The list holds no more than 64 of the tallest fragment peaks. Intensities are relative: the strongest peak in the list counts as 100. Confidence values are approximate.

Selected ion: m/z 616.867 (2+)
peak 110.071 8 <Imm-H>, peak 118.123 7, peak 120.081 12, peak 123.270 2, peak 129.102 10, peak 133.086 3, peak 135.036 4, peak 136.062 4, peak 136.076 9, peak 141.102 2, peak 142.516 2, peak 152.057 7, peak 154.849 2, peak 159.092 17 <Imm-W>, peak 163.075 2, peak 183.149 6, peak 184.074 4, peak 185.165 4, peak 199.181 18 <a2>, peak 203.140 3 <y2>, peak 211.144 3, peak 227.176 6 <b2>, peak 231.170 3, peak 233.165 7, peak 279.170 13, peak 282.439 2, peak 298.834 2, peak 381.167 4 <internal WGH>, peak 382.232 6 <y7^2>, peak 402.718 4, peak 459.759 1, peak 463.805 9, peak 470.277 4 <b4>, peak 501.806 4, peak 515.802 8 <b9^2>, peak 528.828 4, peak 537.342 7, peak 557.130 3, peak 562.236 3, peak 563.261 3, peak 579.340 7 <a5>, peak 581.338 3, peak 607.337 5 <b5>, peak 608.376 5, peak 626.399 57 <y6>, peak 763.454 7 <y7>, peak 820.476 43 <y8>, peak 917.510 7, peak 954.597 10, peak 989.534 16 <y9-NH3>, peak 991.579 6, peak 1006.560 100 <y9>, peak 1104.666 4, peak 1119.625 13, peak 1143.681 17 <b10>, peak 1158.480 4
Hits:
#1 LLWGHPRVALA [very strong]
Mods: none
Formula: C59H93N17O12
Theoretical neutral mass: 1231.7190 Da
Bonds covered: 6 of 10
Protein match: Matrix-remodeling-associated protein 5 (MXRA5, Q9NR99)
Location: 16-26

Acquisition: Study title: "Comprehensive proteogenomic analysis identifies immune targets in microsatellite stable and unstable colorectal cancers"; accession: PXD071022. The sample was obtained from Homo sapiens. Sample details: material: primary tumor tissue (rectum); clinical group: rectum adenocarcinoma; extract: HLA class I peptides (W6/32 immunoprecipitation). Enzyme: none (no digestion step). Spectra were acquired on Orbitrap Ascend.